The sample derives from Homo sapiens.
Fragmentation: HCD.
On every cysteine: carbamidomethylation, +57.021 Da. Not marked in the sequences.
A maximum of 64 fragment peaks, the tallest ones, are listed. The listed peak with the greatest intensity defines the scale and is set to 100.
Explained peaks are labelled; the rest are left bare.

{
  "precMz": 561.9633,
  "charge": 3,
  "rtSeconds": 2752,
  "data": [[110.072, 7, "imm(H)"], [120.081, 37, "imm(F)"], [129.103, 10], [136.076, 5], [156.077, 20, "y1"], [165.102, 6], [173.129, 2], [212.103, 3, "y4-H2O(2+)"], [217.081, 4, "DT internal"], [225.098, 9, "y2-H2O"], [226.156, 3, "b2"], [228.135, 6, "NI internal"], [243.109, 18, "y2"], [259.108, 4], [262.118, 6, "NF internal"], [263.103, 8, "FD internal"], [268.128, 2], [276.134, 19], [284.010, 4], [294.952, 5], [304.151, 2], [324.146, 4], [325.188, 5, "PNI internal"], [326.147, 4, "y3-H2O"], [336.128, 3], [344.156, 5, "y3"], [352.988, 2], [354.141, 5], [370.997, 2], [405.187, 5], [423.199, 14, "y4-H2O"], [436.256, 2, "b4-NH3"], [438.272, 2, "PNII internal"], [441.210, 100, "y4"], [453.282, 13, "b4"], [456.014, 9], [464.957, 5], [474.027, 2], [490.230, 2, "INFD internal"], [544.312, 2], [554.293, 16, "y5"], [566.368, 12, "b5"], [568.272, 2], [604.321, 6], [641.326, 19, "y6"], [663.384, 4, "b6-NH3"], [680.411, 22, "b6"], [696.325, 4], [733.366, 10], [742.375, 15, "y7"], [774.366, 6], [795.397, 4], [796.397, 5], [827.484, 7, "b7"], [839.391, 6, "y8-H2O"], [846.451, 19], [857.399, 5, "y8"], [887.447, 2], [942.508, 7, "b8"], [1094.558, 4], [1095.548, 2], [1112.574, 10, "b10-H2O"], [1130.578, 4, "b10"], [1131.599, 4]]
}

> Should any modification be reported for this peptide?
Modifications to report: none.

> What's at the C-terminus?
H, histidine.

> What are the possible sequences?
KPNIINFDTSLPTSH - 0.99

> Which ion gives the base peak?
Ion: y4. m/z: 441.210. Corresponds to the last 4 residues (PTSH), charge 1+.

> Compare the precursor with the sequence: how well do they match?
Expected m/z 561.9615; deviation +3.1 ppm.